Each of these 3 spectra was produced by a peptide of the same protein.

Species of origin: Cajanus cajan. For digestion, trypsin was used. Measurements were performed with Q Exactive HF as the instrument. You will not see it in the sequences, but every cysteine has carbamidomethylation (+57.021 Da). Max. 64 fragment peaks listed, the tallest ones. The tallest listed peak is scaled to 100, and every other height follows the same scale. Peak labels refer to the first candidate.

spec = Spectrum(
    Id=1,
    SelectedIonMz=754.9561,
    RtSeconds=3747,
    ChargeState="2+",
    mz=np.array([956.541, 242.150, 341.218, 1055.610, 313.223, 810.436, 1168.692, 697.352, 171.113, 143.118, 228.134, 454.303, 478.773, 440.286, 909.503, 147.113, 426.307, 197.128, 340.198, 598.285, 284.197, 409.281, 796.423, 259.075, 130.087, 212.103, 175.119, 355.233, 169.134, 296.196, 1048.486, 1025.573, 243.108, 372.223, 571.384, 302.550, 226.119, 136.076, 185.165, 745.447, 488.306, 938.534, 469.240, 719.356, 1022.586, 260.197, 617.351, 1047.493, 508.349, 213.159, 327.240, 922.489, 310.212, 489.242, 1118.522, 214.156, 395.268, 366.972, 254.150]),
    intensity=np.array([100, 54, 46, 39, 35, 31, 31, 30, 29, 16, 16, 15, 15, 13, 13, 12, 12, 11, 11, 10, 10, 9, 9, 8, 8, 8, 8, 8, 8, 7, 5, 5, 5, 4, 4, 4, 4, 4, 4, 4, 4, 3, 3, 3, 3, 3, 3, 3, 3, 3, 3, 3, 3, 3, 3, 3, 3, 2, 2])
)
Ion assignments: y1-NH3 130.087 | a2 143.118 | y1 147.113 | int(VP-CO) 169.134 | b2 171.113 | int(VI-CO) 185.165 | int(VP) 197.128 | int(PN) 212.103 | int(VI) 213.159 | a3 214.156 | int(GAV) 228.134 | b3 242.150 | y2 260.197 | int(AVI) 284.197 | int(IVP) 310.212 | a4 313.223 | int(PNK) 340.198 | b4 341.218 | int(VIVP) 409.281 | a5 426.307 | b5 454.303 | int(PNKE) 469.240 | y8++ 478.773 | y4 488.306 | int(PNKEE) 598.285 | y5 617.351 | int(PNKEEV) 697.352 | y6 745.447 | y8-H2O 938.534 | y8 956.541 | y9 1055.610 | y10 1168.692
Interpretation: LGAVIVPNKEEVLK 99%

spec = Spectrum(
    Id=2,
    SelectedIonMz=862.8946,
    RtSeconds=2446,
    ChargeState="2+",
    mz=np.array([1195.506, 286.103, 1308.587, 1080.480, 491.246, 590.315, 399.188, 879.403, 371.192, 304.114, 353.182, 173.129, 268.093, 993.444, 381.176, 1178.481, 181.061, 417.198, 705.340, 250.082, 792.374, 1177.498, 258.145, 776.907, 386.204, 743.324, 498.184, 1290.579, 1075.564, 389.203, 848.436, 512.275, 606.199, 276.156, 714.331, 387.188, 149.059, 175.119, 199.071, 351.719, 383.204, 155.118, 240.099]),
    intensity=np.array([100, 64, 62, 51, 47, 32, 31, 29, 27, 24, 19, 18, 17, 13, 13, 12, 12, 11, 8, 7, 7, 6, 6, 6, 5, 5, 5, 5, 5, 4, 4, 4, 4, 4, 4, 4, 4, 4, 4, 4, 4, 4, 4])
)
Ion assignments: b2-H2O 199.071 | y2-H2O 258.145 | y2 276.156 | b3-H2O 286.103 | b3 304.114 | y3-H2O 386.204 | y3-NH3 387.188 | a4 389.203 | b4-H2O 399.188 | b4 417.198 | y4 491.246 | b5-H2O 512.275 | y5 590.315 | y6 705.340 | b7-H2O 714.331 | y7 792.374 | y8 879.403 | y9 993.444 | y10 1080.480 | y11-H2O 1177.498 | y11-NH3 1178.481 | y11 1195.506 | y12-H2O 1290.579 | y12 1308.587
Interpretation: ESSIIDSNSSDVSQEK 99%

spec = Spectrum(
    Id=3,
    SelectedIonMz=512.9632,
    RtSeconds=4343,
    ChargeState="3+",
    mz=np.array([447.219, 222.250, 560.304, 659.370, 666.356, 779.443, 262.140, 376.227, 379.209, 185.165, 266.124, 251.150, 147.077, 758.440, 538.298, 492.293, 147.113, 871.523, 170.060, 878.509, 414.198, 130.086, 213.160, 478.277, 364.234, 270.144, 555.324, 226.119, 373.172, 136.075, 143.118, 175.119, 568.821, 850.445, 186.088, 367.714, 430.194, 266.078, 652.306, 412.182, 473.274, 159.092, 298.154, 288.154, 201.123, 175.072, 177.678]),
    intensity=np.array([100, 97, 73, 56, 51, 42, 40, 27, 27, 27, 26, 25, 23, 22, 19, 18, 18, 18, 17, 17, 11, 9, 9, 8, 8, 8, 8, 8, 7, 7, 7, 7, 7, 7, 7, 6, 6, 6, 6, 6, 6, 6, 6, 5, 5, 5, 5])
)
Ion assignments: y1-NH3 130.086 | a2 147.077 | y1 147.113 | b2 175.072 | int(IV-CO) 185.165 | int(GQ) 186.088 | int(SL) 201.123 | int(IV) 213.160 | int(IH) 251.150 | y2 262.140 | int(HQ) 266.124 | b3-H2O 270.144 | b3 288.154 | int(LIH) 364.234 | y3-NH3 373.172 | int(IHQ) 379.209 | int(IGQD) 414.198 | y4-NH3 430.194 | y4 447.219 | int(HQIV) 478.277 | int(LIHQ) 492.293 | b5 538.298 | y5 560.304 | y10++ 568.821 | y6 659.370 | b6 666.356 | y7 758.440 | b7 779.443 | y8 871.523 | b8 878.509
Interpretation: SSLIHQIVVIGQDK 99%

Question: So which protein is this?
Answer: Long-chain-fatty-acid--CoA ligase 1 (KK1_003253, A0A151SQI3).

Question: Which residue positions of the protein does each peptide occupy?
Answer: SSLIHQIVVIGQDK (459-472), LGAVIVPNKEEVLK (475-488), ESSIIDSNSSDVSQEK (492-507).

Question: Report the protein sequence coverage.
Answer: 8% coverage, from 44 of 568 residues.